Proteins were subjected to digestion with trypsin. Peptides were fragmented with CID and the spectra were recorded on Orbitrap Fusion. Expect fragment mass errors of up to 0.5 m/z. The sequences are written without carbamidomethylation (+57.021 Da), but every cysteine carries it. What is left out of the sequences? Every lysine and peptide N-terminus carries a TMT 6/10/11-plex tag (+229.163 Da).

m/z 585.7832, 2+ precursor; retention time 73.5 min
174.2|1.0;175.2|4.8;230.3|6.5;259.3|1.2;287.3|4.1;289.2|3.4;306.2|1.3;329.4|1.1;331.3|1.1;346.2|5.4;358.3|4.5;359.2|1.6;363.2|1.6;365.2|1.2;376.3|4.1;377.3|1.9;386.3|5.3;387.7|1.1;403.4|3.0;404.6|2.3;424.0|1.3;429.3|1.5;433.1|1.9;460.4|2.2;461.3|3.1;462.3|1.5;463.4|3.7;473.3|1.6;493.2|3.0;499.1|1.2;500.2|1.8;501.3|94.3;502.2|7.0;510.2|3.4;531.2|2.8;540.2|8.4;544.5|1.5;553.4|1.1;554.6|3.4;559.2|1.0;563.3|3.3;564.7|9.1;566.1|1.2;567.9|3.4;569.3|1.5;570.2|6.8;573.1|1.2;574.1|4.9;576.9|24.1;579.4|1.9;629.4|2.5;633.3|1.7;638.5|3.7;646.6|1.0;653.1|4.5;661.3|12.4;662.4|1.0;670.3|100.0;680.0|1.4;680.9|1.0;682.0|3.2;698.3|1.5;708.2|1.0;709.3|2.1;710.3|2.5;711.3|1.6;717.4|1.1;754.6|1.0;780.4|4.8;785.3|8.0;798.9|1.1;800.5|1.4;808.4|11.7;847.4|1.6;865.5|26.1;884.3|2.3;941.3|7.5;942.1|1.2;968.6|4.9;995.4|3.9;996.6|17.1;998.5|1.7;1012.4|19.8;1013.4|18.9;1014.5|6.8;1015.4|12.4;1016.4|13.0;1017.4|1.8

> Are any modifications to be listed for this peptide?
Negative.

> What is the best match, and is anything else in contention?
GVDCFGMR
Assignment confidence: secure

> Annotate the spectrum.
  175.2 y1
  287.3 b1
  289.2 y2-NH3
  346.2 y3-NH3
  358.3 a2
  386.3 b2
  493.2 y4-NH3
  501.3 b3
  502.2 b3 isotope
  510.2 y4
  576.9 prec-H2O++
  661.3 b4
  662.4 b4 isotope
  670.3 y5
  785.3 y6
  808.4 b5
  865.5 b6
  884.3 y7
  968.6 a7
  996.6 b7